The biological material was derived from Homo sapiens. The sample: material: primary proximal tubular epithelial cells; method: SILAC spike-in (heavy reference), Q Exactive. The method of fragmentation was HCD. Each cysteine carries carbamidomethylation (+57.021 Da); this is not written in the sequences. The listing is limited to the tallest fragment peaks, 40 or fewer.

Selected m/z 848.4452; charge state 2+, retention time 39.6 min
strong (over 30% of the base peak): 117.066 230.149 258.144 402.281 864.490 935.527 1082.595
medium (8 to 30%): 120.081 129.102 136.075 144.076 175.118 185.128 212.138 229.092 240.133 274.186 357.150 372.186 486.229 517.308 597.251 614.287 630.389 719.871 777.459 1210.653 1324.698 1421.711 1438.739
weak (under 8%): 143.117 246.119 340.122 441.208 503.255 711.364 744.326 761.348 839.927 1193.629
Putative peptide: (carb)-TLNNQFASFIDKVR (0.99)
Modified residues: carbamylation on the N-terminus
Formula: C75H118N22O23
Calculated monoisotopic mass: 1694.8740 Da
Precursor error: +1.1 ppm
Bonds covered: 12 of 13
Protein: Keratin, type II cytoskeletal 78 (KRT78, Q8N1N4)
Residues: 117-130
Organism: Homo sapiens
Assignments:
- 117.066: a1+
- 120.081: immonium F
- 175.118: y1+
- 229.092: internal-NN
- 230.149: a2+
- 240.133: b2-H2O+
- 258.144: b2+
- 274.186: y2+
- 357.150: internal-NNQ
- 372.186: b3+
- 402.281: y3+
- 486.229: b4+
- 517.308: y4+
- 614.287: b5+
- 630.389: y5+
- 711.364: y12-NH3++
- 719.871: y12++
- 744.326: b6-NH3+
- 761.348: b6+
- 777.459: y6+
- 839.927: p-NH3++
- 864.490: y7+
- 935.527: y8+
- 1082.595: y9+
- 1193.629: y10-NH3+
- 1210.653: y10+
- 1324.698: y11+
- 1421.711: y12-NH3+
- 1438.739: y12+